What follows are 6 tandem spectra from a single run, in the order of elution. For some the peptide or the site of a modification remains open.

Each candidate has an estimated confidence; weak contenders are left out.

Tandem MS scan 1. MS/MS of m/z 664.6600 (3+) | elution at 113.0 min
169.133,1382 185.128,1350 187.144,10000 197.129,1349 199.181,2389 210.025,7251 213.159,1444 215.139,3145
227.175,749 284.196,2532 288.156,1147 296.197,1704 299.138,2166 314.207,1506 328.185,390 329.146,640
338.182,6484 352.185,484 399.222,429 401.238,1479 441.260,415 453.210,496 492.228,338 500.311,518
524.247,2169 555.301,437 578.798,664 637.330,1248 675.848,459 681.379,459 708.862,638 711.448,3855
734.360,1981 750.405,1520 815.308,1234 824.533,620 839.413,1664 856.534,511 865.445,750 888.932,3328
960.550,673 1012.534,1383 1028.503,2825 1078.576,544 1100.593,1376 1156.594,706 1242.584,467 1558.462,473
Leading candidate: TIVNDYEKYDLIADYR via the M+1 peak (90%); or TIVN[Deamidated]DYEKYDLIADYR (5%)
Elemental formula: C90H135N21O30; Species: Caenorhabditis elegans
Peak assignments (best match): 187.144: a2 | 338.182: y2 | 888.932: y14(2+) | 215.139: b2 | 1028.503: y8 | 199.181: int(LI-28) | 524.247: y4 | 734.360: b12(2+) | 296.197: b3-18 | 750.405: y6 | 314.207: b3 | 213.159: int(IV) | 185.128: int(IA) | 197.129: b2-18 | 637.330: y5 | 865.445: y7 | 227.175: int(LI) | 1156.594: y9 | 578.798: y9(2+) | 329.146: int(VND) | 453.210: y3

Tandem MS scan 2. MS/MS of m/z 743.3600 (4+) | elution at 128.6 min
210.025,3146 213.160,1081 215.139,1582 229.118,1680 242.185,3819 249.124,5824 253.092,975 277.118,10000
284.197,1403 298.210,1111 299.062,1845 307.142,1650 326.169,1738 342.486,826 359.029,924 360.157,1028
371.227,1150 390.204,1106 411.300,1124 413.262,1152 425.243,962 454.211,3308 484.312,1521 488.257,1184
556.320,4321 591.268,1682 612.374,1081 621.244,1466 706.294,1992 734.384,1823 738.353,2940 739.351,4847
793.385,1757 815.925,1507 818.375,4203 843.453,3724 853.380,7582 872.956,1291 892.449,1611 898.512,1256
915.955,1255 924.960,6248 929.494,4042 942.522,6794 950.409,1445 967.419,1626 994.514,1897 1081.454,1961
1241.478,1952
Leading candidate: FEIKPEVVKMEVEAVC[Carbamidomethyl]NNDFHFC[Carbamidomethyl]K via the M+1 peak (99%)
Elemental formula: C132H201N33O39S3; Species: Caenorhabditis elegans
Peak assignments: 277.118: b2 | 853.380: y6 | 942.522: b8 | 249.124: a2 | 739.351: y5 M+1 | 242.185: int(IK) | 843.453: b7 | 454.211: y3 | 738.353: y5 | 706.294: y11(2+) | 1081.454: y8 | 1241.478: y9 | 326.169: int(PEV) | 591.268: y4 | 229.118: int(EV) | 307.142: y2 | 967.419: y7 | 621.244: y9(2+) | 950.409: y15(2+) | 488.257: int(VKME) | 371.227: int(EIK) | 390.204: b3 | 360.157: int(MEV)

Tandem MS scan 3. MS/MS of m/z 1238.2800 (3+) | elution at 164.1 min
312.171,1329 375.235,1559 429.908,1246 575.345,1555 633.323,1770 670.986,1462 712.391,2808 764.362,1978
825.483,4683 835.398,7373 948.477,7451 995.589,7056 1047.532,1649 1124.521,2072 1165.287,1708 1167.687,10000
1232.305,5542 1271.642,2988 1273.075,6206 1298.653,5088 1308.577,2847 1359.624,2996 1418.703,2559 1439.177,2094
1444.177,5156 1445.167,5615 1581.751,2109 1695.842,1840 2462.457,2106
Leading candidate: KLGDQGLLGITAPAEYGGSGMNYFSHVIAMEELSR via the M+1 peak (90%)
Elemental formula: C163H255N43O52S2; Species: Caenorhabditis elegans
Peak assignments: 1167.687: b12 | 948.477: y8 | 835.398: y7 | 995.589: b10 | 1273.075: y23(2+) | 1444.177: y27(2+) | 825.483: b8 | 1271.642: y11 | 1308.577: y24(2+) | 712.391: b7 | 1418.703: y12 | 1581.751: y13 | 1124.521: y20(2+) | 764.362: y6 | 1695.842: y14 | 633.323: y5 | 1047.532: y9 | 375.235: y3 | 575.345: b12-18(2+)

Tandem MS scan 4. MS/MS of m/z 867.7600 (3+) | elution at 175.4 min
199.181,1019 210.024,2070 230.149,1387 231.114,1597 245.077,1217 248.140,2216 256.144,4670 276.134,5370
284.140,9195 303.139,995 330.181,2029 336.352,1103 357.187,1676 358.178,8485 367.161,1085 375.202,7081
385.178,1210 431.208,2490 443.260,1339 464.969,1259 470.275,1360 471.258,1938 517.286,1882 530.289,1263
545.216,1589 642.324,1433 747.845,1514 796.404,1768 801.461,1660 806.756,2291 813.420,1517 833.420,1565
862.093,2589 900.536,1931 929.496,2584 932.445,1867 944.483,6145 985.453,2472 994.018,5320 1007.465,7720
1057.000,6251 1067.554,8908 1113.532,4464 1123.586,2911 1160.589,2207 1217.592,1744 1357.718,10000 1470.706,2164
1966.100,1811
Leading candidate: QFVLVDESNVEELIDEVEKHQT via the M+1 peak (90%)
Elemental formula: C113H178N28O42; Species: Caenorhabditis elegans
Peak assignments: 358.178: b3-17 | 1007.465: y17(2+) | 375.202: b3 | 1057.000: y18(2+) | 276.134: b2 | 1113.532: y19(2+) | 985.453: y8 | 248.140: a2 | 471.258: b4-17 | 357.187: b3-18 | 813.420: b7-18 | 642.324: y5 | 470.275: b4-18 | 385.178: y3

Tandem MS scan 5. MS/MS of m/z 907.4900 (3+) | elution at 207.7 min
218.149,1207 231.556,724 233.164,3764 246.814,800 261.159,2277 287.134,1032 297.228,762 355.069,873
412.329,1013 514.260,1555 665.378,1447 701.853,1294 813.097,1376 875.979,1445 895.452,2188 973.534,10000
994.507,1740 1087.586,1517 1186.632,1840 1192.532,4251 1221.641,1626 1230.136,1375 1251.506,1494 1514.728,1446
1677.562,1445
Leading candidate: IFSAQN[Deamidated]LPVSSILQNLVTAFDKDAK (65%); or IFSAQNLPVSSILQNLVTAFDKDAK via the M+1 peak (20%)
Species: Caenorhabditis elegans
Peak assignments (best match): 973.534: y18(2+) | 233.164: a2 | 261.159: b2 | 895.452: y8 | 994.507: y9 | 1221.641: y11 | 1087.586: y20(2+) | 218.149: y2 | 287.134: int(SAQ)

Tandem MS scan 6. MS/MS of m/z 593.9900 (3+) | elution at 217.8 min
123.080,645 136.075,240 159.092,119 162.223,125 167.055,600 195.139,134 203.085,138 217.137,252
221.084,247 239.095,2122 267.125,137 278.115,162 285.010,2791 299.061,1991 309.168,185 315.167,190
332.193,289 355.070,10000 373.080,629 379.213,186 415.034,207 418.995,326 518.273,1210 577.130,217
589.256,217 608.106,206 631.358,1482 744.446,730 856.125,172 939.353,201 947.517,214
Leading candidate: YNVETLLAMILWNAK via the M+1 peak (90%)
Elemental formula: C83H131N19O22S; Species: Caenorhabditis elegans
Peak assignments: 631.358: y5 | 518.273: y4 | 744.446: y6 | 332.193: y3 | 136.075: Imm-Y | 589.256: b5-18 | 315.167: y3-17 | 278.115: b2 | 159.092: Imm-W

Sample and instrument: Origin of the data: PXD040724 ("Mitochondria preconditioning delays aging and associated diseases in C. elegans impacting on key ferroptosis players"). Organism: Caenorhabditis elegans. The study asks whether mild iron depletion, through frataxin silencing or the iron chelator bipyridine, protects C. elegans against hypoxia-, age- and proteotoxicity-induced neuromuscular decline, possibly by counteracting ferroptosis. Proteomics of worm lysates was used to examine the mechanism. About 4000 worms per sample lysed with a TissueLyser II, in-solution tryptic digestion, micro-SPE clean-up, LC-MS/MS on a Q Exactive. Recorded for this sample: material: whole worms; extract: tryptic digest of worm lysate. Protein cleavage by trypsin. MS/MS acquired on Q Exactive.